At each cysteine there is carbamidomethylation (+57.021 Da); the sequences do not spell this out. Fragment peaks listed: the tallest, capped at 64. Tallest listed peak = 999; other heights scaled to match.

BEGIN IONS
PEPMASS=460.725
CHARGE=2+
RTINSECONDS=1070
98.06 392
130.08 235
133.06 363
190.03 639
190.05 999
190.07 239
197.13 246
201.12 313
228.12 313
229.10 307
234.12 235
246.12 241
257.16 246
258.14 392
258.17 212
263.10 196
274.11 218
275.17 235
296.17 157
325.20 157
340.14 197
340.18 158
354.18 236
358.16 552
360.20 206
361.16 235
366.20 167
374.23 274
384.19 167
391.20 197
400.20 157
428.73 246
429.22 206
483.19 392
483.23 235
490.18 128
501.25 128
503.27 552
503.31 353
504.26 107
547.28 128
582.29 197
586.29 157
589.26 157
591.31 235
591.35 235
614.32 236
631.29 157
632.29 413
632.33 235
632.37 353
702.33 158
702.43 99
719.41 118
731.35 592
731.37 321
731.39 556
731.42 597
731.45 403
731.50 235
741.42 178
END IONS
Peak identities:
275.17: y2 +QK
374.23: y3 +V
503.27: y4 +E
632.33: y5 +E
731.39: y6 +V
366.20: y6 2+
190.05: b1 +(ac)-M(ox)
257.16: y2-H2O
258.14: y2-NH3
614.32: y5-H2O
358.16: internal VEE
504.26: y4 isotope
Proposed sequence: (ac)-M(ox)VEEVQK (prob. 0.99)
Elemental formula: C38H65N9O15S | Bonds covered: 5 of 6 | Measured neutral mass: 919.435 Da

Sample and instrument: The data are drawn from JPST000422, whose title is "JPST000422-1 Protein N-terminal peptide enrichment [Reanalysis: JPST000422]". The sample: run type: fraction series; organism: Homo sapiens; strain: HEK293T; material: cells; extract: TrypN digest, SCX salt gradient fractionation; fraction: SCX fraction 4. The proteins had been digested by trypsin. MS instrument: Orbitrap Fusion Lumos.